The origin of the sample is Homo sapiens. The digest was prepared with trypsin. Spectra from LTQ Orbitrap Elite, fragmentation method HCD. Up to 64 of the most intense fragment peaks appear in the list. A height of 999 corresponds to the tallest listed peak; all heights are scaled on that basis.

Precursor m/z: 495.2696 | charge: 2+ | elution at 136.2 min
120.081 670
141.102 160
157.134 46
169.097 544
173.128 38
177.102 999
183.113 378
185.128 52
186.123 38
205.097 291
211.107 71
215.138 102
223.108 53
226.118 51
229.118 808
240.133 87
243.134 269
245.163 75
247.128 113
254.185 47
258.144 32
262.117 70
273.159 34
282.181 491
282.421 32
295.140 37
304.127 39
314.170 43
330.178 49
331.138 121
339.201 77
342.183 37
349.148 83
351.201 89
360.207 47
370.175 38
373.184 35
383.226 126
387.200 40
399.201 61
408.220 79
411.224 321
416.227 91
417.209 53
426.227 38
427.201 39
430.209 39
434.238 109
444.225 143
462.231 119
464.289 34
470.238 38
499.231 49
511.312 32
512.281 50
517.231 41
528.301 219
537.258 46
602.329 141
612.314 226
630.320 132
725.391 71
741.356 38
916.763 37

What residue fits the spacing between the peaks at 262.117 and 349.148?
Spacing 87.031 -> serine (S), residue mass 87.032.

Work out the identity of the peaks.
mz,ion
247.128,y2 +EV
360.207,y3 +L
528.301,y5 +PA
205.097,b2 +GF
262.117,b3 +G
349.148,b4 +S
462.231,b5 +L
630.320,b7 +PA
229.118,y2-18
331.138,b4-18
444.225,b5-18
612.314,b7-18
725.391,b8-18
177.102,a2
434.238,a5
602.329,a7
141.102,internal PA-28
157.134,internal AL-28
169.097,internal PA
185.128,internal AL
215.138,internal LE-28
240.133,internal GSL-18
243.134,internal LE
258.144,internal GSL
282.181,internal LPA
314.170,internal ALE
411.224,internal PALE
120.081,immonium F

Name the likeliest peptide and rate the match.
GFGSLPALEV, 0.99